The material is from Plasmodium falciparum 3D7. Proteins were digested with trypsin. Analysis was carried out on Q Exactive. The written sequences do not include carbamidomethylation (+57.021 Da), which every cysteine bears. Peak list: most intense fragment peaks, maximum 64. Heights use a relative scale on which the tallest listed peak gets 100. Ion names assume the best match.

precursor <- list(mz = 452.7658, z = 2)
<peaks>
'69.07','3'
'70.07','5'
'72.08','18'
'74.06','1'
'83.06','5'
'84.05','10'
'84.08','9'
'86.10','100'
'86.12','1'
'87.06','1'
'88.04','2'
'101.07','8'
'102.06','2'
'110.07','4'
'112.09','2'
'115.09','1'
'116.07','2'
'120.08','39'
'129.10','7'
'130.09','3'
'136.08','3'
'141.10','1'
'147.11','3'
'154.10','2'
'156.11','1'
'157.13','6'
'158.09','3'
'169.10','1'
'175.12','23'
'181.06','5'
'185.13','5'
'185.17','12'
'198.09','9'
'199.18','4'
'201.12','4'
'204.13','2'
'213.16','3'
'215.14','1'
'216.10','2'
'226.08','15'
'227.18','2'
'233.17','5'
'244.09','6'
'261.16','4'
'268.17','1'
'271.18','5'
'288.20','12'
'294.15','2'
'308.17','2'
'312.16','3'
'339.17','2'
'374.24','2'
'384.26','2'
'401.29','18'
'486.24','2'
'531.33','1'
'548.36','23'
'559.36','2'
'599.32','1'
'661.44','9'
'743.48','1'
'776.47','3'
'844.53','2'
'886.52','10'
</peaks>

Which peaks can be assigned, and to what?
y1 175.12, y2 288.20, y3 401.29, y4 548.36, y5 661.44, y6 776.47, b2 244.09, y1-NH3 158.09, y2-NH3 271.18, y3-NH3 384.26, y4-NH3 531.33, b2-H2O 226.08, b3-H2O 339.17, b4-H2O 486.24, b5-H2O 599.32, a1 101.07, a2 216.10, int LL-CO 199.18, int LL 227.18, int IF-CO 233.17, int IF 261.16, int IFL 374.24, imm. Q-NH3 84.05, imm. L/I 86.10, imm. D 88.04, imm. R-NH3 112.09, imm. F 120.08

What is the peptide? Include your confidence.
QDIFLLR
Confidence: 0.99
Not ruled out: none close

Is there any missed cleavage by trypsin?
None.

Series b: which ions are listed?
b2.

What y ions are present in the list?
y1, y2, y3, y4, y5 and y6.